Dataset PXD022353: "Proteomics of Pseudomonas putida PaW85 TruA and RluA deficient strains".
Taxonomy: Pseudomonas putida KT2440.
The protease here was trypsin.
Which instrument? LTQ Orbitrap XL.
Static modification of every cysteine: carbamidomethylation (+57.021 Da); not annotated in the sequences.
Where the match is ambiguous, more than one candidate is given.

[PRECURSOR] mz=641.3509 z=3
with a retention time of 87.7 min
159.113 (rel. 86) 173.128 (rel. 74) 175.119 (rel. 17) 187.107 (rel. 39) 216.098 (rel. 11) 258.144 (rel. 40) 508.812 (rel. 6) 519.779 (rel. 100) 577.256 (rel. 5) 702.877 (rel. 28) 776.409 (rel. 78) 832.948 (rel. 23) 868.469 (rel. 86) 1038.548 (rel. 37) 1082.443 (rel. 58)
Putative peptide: SVAIFSDADRHALHVKR (strong)
Modifications: none; Elemental formula: C84H136N28O24; Error: +1.4 ppm; Intensity explained: 59%; Backbone bonds with an ion: 6 of 16; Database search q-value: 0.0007; Protein: Biotin carboxylase (pycA, Q88C36); Taxon: Pseudomonas putida; Neutral mass: 1921.031 Da; Order not shown by the fragments: S1-V2, S6-D9, R10-K16
Peak assignments:
159.113 (rel. 86)(a2) 173.128 (rel. 74)(?) 175.119 (rel. 17)(y1) 187.107 (rel. 39)(b2) 216.098 (rel. 11)(?) 258.144 (rel. 40)(b3) 508.812 (rel. 6)(y8^2+) 519.779 (rel. 100)(?) 577.256 (rel. 5)(?) 702.877 (rel. 28)(y12^2+) 776.409 (rel. 78)(y13^2+) 832.948 (rel. 23)(y14^2+) 868.469 (rel. 86)(y15^2+) 1038.548 (rel. 37)(?) 1082.443 (rel. 58)(?)